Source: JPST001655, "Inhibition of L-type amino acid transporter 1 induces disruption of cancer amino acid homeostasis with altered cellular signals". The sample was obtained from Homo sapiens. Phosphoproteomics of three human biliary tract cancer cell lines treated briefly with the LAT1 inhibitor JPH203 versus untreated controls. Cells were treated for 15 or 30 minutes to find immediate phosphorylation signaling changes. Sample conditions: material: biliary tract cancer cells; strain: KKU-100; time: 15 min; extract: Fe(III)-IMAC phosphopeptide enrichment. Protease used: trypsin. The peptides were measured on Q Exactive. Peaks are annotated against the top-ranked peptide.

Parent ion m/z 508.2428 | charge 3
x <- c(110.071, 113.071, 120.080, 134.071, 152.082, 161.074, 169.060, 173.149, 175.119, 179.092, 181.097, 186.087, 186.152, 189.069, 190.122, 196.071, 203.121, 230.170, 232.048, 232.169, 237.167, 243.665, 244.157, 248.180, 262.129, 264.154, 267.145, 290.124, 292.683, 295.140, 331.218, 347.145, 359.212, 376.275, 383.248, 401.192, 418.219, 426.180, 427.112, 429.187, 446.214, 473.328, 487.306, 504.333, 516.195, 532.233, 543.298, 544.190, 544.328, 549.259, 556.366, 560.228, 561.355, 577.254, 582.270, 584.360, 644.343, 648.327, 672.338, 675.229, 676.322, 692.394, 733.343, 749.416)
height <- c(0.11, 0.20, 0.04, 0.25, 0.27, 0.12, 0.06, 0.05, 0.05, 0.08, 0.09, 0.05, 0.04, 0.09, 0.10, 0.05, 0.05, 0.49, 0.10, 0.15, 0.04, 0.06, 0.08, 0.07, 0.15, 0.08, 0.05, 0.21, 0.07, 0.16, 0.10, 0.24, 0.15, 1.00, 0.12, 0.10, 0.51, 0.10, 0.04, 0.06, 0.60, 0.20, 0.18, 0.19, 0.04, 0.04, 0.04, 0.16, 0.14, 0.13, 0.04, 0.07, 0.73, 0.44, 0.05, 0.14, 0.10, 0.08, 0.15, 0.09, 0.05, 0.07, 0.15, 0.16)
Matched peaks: imm F at 120.080, y1 at 175.119, y3(2+) at 181.097, intact tag at 230.170, y5-NH3 at 560.228, y5 at 577.254, y6 at 676.322, b3 at 733.343
Call: (tmt)-FY(ph)IGGVSEDAR
Certainty: 0.90
Modified residues: a TMT 6/10/11-plex tag on the N-terminus and phosphorylation on Y2
Elemental formula: C62[13C]4H101N15[15N]O23P
Monoisotopic mass: 1521.7068 Da
Bonds covered: 5 of 10
Protein's organism: Homo sapiens